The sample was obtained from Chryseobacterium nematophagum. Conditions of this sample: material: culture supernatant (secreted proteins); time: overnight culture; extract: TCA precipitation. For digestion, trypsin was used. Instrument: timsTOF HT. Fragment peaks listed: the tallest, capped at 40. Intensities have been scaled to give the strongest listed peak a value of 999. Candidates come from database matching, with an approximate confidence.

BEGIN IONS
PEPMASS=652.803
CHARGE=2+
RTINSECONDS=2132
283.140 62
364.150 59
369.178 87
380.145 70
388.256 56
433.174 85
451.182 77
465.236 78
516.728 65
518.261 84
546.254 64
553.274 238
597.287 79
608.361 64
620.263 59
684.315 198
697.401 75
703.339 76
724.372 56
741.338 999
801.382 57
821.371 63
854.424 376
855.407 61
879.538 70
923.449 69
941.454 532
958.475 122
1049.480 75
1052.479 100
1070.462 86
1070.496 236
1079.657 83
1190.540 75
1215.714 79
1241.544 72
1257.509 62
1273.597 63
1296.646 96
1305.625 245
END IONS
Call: AYESLGMSGFSR
Assignment confidence: 0.99
Other contenders: none
Molecular formula: C56H85N15O19S
Theoretical neutral mass: 1303.5867 Da
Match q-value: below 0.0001
Protein: D-alanine--D-alanine ligase (ddl, A0A3M7LDL0)
Position in protein: 263-274
Neutral mass: 1303.591 Da
Annotation: b3 at 364.150, internal YES at 380.145, b4-18 at 433.174, b4 at 451.182, b5-18 at 546.254, y5 at 553.274, y6 at 684.315, y7 at 741.338, y8 at 854.424, y9-18 at 923.449, y9 at 941.454, y10-18 at 1052.479, y10 at 1070.496